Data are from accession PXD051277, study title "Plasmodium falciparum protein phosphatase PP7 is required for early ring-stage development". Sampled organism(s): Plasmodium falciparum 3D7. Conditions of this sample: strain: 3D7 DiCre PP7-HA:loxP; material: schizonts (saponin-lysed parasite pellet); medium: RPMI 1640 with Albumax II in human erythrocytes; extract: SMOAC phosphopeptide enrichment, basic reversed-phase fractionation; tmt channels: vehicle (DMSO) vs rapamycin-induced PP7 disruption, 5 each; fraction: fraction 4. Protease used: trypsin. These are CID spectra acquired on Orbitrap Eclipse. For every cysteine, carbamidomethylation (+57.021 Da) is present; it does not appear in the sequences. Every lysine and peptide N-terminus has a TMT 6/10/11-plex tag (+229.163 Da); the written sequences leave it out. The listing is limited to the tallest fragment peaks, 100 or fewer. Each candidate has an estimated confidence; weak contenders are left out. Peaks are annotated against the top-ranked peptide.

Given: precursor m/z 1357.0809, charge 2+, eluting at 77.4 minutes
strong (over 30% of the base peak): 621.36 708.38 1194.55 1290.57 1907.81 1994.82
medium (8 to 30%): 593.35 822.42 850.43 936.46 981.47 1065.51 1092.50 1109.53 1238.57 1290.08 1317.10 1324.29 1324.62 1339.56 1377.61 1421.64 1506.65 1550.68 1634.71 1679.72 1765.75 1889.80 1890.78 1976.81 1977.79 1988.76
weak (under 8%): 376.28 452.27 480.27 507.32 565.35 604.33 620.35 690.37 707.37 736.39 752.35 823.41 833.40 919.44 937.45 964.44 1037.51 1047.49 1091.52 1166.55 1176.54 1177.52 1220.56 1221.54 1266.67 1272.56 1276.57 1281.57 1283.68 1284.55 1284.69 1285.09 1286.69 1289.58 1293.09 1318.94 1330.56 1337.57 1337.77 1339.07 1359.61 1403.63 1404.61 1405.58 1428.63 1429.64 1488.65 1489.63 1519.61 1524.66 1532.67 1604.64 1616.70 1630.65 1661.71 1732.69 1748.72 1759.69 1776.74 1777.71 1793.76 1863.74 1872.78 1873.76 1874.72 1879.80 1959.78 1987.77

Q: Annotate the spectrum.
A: 376.28 y1 | 507.32 y2 | 621.36 y3 | 736.39 y4 | 850.43 y5 | 981.47 y6 | 1109.53 y7 | 1238.57 y8 | 1405.58 y9 | 1519.61 y10 | 1777.71 y12 | 480.27 b2 | 593.35 b3 | 708.38 b4 | 822.42 b5 | 936.46 b6 | 1065.51 b7 | 1194.55 b8 | 1604.64 b11 | 1732.69 b12 | 1863.74 b13 | 604.33 y3-NH3 | 833.40 y5-NH3 | 964.44 y6-NH3 | 1091.52 y7-H2O | 1092.50 y7-NH3 | 1220.56 y8-H2O | 1221.54 y8-NH3 | 1421.64 y10-H3PO4 | 1550.68 y11-H3PO4 | 1630.65 y11-H2O | 1679.72 y12-H3PO4 | 1759.69 y12-H2O | 1793.76 y13-H3PO4 | 1874.72 y13-NH3 | 1907.81 y14-H3PO4 | 1987.77 y14-H2O | 1988.76 y14-NH3 | 690.37 b4-H2O | 919.44 b6-NH3 | 1047.49 b7-H2O | 1176.54 b8-H2O | 1177.52 b8-NH3 | 1290.57 b9-H2O | 1377.61 b10-H3PO4 | 1506.65 b11-H3PO4 | 1634.71 b12-H3PO4 | 1765.75 b13-H3PO4 | 1879.80 b14-H3PO4 | 1994.82 b15-H3PO4 | 452.27 a2 | 565.35 a3 | 1037.51 a7 | 1166.55 a8

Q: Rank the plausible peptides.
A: SYLDNNEENS(+79.97)EQMNDNMK
Reliability: 99%
Could also be: none found